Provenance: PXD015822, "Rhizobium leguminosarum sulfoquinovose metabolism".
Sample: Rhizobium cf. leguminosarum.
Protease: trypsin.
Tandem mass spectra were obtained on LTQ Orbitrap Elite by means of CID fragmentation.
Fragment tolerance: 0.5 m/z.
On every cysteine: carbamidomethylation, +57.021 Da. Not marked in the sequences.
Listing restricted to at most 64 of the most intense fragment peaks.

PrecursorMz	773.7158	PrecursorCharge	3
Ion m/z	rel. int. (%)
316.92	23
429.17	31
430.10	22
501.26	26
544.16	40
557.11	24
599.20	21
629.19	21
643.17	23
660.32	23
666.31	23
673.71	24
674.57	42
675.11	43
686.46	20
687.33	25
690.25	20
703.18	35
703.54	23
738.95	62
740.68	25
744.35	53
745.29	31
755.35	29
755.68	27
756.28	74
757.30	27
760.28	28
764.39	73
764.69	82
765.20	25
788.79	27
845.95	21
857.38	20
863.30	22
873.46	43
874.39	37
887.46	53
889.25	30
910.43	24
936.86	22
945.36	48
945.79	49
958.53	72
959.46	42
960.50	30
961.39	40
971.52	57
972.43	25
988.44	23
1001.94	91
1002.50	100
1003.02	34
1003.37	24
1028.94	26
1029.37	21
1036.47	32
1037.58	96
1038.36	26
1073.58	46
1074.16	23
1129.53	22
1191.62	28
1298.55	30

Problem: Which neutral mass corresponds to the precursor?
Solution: 2318.126 Da; that is (m/z − 1.00728) times 3.

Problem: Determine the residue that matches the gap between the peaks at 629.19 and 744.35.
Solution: The two peaks differ by 115.16; this matches aspartate (D), residue mass 115.03.

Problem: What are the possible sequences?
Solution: GNLTYEHEGAYLGGLDQALAAR
Match probability: 99%

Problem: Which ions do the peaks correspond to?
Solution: y5 501.26; y6 629.19; b6-H2O or y13 2+ 660.32; b12 2+ 675.11; b13 2+ 703.18; y7 744.35; y7 iso1 745.29; b15 2+ 788.79; b16 2+ 845.95; y8 857.38; b18 2+ 945.79; y10 971.52; y10 iso1 972.43; b19 2+ 1001.94; b20 2+ 1037.58

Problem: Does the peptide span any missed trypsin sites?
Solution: Zero.

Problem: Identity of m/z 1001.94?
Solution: The ion observed at m/z 1001.94 is b19 2+. It represents the first 19 residues (GNLTYEHEGAYLGGLDQAL), charge 2+.

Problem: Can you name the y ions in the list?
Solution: y5, y6, y7, y8 and y10.